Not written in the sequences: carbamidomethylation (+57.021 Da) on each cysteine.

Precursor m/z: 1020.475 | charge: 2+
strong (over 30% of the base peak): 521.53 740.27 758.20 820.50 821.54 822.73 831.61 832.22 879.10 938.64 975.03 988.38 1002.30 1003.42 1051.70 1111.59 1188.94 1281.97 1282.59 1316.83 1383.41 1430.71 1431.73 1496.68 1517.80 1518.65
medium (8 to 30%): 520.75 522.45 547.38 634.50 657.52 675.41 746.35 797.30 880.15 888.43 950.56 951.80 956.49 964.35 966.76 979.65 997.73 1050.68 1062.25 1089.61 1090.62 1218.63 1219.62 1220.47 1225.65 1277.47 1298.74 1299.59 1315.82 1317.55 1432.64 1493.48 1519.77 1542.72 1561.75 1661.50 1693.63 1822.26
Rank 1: AMELVLTGNM(+15.99)MSAQEAEAK
Assignment confidence: probable, 95%
Close rivals: AMELVLTGNMM(+15.99)SAQEAEAK (outside chance, 5%)
Mods: oxidation on M10; Formula: C83H142N22O31S3; Monoisotopic mass: 2038.9373 Da; Intensity explained: 24%; Neutral mass: 2038.935 Da; Residues whose order the peaks leave open: A1-V5, M11-S12, E15-A16, E17-K19
Fragment ions, assuming the first:
- y5, 547.38
- b6, 657.52
- y6, 675.41
- y7, 746.35
- b7, 758.20
- b8-H2O, 797.30
- y9, 964.35
- y10, 1111.59
- y11, 1225.65
- b12-NH3, 1277.47
- y12, 1282.59
- y13, 1383.41
- b14, 1493.48
- y14, 1496.68
- b16, 1693.63

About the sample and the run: The study examines how salt (NaCl) concentration in the growth medium affects squalene metabolism in the thraustochytrid Thraustochytrium sp. ATCC 26185. Cells grown at 0 and 5 g/L NaCl were harvested at the point of highest specific squalene productivity and compared by fractionated proteomics. Experimental condition: organism: Thraustochytrium sp; strain: ATCC 26185; material: cells; treatment: NaCl 0 g/L. enzyme=trypsin. The data were collected using CID fragmentation. Expect fragment mass errors of up to 0.5 m/z.